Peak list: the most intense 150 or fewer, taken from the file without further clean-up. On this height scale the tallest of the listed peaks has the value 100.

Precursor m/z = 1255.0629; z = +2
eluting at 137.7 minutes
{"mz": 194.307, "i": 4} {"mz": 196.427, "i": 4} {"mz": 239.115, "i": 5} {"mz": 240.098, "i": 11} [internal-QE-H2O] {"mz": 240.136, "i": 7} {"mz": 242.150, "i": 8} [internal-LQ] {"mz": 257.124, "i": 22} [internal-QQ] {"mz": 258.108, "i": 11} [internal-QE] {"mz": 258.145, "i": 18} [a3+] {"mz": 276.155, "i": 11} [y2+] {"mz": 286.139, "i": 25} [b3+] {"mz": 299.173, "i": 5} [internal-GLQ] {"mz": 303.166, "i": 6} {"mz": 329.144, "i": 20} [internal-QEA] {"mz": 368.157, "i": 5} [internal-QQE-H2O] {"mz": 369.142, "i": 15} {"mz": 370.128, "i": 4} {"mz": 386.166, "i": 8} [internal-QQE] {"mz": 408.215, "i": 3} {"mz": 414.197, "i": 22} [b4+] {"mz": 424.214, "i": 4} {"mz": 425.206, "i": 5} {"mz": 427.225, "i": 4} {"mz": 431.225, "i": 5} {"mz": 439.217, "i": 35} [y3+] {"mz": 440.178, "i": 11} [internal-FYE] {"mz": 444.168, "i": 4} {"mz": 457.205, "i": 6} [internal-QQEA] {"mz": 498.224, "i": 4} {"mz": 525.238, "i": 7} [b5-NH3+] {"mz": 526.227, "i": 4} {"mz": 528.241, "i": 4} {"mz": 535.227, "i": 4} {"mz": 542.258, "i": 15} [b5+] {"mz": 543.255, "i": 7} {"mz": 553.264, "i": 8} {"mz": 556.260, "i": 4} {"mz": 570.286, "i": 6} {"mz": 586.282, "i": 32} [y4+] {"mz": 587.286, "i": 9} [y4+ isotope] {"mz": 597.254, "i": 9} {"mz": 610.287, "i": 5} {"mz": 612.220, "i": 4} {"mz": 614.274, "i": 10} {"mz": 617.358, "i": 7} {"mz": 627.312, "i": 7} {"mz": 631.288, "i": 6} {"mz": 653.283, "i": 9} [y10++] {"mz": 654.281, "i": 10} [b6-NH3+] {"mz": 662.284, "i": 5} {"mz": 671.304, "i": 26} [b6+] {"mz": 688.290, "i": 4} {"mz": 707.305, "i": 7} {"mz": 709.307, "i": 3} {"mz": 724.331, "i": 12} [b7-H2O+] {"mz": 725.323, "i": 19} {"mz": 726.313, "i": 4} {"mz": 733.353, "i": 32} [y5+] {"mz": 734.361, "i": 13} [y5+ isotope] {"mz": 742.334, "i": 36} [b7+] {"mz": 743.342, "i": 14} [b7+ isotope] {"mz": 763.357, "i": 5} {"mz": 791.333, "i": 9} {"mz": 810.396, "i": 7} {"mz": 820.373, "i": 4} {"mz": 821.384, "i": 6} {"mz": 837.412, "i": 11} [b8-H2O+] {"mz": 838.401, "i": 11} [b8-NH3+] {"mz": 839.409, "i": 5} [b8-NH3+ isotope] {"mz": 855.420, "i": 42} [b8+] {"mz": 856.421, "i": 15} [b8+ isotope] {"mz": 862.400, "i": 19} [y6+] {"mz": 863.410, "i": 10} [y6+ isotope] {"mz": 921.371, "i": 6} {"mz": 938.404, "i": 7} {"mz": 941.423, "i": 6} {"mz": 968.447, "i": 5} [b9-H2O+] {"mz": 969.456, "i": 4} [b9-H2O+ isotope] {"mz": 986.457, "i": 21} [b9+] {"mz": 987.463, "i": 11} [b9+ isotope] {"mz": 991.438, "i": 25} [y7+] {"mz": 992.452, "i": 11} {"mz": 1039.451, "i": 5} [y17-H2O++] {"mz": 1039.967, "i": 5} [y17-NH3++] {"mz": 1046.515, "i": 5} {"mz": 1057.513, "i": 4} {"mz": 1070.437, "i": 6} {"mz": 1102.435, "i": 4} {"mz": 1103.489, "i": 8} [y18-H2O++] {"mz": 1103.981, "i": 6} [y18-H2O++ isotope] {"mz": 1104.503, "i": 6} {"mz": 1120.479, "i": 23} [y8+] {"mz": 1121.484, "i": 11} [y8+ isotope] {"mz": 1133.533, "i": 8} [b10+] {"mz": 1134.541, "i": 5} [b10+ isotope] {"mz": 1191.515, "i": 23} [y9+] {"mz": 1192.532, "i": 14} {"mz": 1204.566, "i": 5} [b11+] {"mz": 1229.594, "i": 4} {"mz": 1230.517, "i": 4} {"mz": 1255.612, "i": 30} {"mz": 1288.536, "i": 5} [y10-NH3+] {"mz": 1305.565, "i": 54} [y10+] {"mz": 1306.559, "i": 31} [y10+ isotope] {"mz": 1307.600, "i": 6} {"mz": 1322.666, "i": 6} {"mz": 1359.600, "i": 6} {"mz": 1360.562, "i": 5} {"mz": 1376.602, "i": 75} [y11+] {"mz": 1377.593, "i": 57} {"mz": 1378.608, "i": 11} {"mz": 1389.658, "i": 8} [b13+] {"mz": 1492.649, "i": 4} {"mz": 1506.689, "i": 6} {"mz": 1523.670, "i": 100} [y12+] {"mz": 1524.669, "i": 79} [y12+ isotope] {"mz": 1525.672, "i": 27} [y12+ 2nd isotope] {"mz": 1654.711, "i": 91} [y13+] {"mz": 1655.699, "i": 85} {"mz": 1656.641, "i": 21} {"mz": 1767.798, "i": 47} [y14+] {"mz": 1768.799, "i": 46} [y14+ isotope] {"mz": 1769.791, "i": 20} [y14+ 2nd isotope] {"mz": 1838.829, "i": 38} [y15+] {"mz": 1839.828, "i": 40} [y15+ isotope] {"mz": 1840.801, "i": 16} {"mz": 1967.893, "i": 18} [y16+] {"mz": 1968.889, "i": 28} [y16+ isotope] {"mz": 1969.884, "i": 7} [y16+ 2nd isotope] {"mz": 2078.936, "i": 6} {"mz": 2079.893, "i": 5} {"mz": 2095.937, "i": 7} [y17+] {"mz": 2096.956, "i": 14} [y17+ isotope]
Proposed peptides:
1. DGLQQEALMFANAEEEFFYEK: very high
Mods: none
Formula: C113H161N25O38S
Theoretical neutral mass: 2508.1155 Da
Mass error: -1.7 ppm
Cleavages seen: 17 of 20
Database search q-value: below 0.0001
Protein: BRCA2 and CDKN1A-interacting protein (Bccip, G3IGN7)
Position in protein: 238-258
Protein's organism: Cricetulus griseus
Precursor neutral mass: 2508.111 Da

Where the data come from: Sample organism: Cricetulus griseus. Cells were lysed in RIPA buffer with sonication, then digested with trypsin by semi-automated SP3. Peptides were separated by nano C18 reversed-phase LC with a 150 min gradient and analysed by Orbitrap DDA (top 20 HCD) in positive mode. Experimental condition: strain: CHO-K1 (monoclonal antibody producing); material: cells; medium: SFM-II; treatment: 37 °C (no shift). Protease: trypsin. The fragmentation method was HCD, and the measurements were made on Orbitrap Eclipse.